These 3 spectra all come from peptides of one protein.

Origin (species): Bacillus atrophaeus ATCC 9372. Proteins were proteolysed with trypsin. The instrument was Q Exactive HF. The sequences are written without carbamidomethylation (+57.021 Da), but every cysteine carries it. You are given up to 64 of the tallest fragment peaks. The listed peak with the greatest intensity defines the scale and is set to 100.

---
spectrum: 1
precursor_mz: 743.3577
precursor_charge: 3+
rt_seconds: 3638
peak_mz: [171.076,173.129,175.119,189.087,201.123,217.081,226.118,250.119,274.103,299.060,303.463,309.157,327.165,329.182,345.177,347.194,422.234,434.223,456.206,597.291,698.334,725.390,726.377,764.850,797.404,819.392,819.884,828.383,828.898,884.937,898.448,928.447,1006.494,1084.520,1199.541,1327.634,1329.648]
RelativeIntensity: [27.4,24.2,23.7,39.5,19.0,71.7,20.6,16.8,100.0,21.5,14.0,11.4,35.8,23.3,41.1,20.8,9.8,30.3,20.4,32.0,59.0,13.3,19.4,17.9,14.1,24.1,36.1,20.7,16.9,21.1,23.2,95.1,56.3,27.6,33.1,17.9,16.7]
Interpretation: TDGVSIQAEKDGETVTYSAEK
Estimated probability: 0.99
Could also be: none found
Labelled peaks:
- 173.129: internal SI-CO
- 189.087: a2
- 201.123: internal SI
- 217.081: b2
- 274.103: b3
- 329.182: y3-H2O
- 347.194: y3
- 434.223: y4
- 597.291: y5
- 698.334: y6
- 797.404: y7
- 819.392: y15-H2O 2+
- 819.884: y15-NH3 2+
- 828.383: y15 2+
- 884.937: y16 2+
- 898.448: y8
- 928.447: y17 2+
- 1006.494: y19 2+
- 1084.520: y10
- 1199.541: y11
- 1327.634: y12

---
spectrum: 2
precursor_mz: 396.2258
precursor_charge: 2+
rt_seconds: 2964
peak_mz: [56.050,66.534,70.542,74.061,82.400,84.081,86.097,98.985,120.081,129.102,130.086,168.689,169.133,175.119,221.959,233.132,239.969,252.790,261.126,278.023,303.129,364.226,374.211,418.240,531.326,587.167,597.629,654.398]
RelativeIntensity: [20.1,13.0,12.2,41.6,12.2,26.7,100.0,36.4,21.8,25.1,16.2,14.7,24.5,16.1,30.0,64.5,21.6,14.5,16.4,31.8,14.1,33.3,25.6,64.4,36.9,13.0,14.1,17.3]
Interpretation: M[Oxidation]LISVGR
Estimated probability: 0.98
Could also be: none found
Labelled peaks:
- 86.097: imm(L/I)
- 175.119: y1
- 233.132: a2
- 261.126: b2
- 364.226: precursor-CH4SO 2+
- 374.211: b3
- 418.240: y4
- 531.326: y5

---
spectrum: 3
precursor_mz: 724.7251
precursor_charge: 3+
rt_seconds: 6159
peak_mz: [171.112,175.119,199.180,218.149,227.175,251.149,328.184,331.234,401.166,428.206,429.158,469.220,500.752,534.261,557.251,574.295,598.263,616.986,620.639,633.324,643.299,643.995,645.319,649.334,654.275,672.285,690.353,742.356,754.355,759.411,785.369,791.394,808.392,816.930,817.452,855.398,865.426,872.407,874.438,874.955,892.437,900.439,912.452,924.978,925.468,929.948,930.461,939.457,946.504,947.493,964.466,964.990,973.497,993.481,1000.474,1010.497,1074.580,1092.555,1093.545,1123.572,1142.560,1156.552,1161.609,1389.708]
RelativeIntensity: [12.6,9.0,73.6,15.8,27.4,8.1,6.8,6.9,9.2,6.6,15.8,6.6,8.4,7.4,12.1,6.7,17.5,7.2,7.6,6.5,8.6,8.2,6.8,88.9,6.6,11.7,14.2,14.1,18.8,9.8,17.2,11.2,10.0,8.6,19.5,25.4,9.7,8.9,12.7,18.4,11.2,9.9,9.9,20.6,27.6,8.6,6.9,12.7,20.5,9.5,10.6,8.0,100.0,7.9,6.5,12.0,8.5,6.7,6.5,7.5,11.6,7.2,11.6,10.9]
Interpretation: ILPTDDKDISKEMQNLLAK
Estimated probability: 0.99
Could also be: none found
Labelled peaks:
- 199.180: a2
- 218.149: y2
- 227.175: b2
- 331.234: y3
- 429.158: internal PTDD
- 557.251: internal PTDDK
- 649.334: y17 3+
- 759.411: y13 2+
- 816.930: y14 2+
- 817.452: y7
- 865.426: y15-H2O 2+
- 874.438: y15 2+
- 912.452: b16-H2O 2+
- 924.978: y16 2+
- 946.504: y8
- 964.990: y17-NH3 2+
- 973.497: y17 2+
- 1074.580: y9
- 1161.609: y10
- 1389.708: y12

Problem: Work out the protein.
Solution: Dihydrolipoyl dehydrogenase (BATR1942_10335, A0ABN3ZAN1).

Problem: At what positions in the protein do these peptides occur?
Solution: ILPTDDKDISKEMQNLLAK (216-234), TDGVSIQAEKDGETVTYSAEK (253-273), MLISVGR (274-280).

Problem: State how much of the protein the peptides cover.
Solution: 47 of 473 amino acid residues (10%).